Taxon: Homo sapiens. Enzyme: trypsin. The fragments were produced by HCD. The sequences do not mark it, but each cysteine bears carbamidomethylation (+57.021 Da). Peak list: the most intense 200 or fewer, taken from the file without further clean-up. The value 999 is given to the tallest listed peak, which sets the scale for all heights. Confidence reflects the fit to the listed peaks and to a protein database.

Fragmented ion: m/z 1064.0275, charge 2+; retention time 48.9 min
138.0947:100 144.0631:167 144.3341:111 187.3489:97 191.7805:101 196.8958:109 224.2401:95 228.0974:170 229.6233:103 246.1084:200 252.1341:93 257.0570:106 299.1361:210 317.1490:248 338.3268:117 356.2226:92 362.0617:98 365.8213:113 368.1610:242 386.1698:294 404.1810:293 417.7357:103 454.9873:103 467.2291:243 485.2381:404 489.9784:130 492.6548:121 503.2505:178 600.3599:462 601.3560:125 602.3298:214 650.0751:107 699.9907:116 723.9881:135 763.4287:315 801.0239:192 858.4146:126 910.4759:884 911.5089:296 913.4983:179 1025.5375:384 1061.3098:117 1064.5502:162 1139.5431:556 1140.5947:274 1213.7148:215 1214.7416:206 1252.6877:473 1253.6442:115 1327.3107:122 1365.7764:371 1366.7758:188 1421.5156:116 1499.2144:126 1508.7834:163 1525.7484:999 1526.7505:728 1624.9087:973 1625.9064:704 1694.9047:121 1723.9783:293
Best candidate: SGTASVVCLLNN[+0.9840]FYPREAK
How sure: highly likely
Monoisotopic mass: 2126.0466 Da; Precursor error: -2.9 ppm; Neutral mass: 2126.040 Da
Assigned peaks: [(228.0974, "b3-H2O"), (246.1084, "b3"), (299.1361, "b4-H2O"), (317.1490, "b4"), (386.1698, "b5-H2O"), (404.1810, "b5"), (485.2381, "b6-H2O"), (503.2505, "b6"), (910.4759, "y7"), (1139.5431, "y9"), (1525.7484, "y12"), (1526.7505, "y12+i")]